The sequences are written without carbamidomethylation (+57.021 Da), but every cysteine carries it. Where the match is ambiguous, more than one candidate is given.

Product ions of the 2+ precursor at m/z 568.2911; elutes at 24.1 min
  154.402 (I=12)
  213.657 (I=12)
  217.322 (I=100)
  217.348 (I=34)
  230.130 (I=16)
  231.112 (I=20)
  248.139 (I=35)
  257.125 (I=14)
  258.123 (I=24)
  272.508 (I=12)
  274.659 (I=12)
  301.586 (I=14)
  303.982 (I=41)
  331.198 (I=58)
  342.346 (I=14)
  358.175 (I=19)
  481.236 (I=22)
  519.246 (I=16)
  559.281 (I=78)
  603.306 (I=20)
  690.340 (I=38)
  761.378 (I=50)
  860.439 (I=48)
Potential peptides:
1. QFVASNSAPSK [0.99]
Modifications: none | Mass error: +0.6 ppm | Matched intensity: 52% | Bond coverage: 5 of 10 | From protein: TBC1 domain family member 24 (tbc1d24, A0A8M1RN56) | Protein positions: 294-304 | Order not fixed by the main ion series: Q1-F2, N6-A8, P9-K11
Ion assignments: {"a2+": 248.139, "b2-H2O+": 258.123, "y3+": 331.198, "b3-NH3+": 358.175, "precursor-H2O++": 559.281, "y6+": 603.306, "y7+": 690.340, "y8+": 761.378, "y9+": 860.439}

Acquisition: The sample was sourced from Danio rerio. Proteins were proteolysed with trypsin. Spectra from Q Exactive HF, fragmentation method HCD.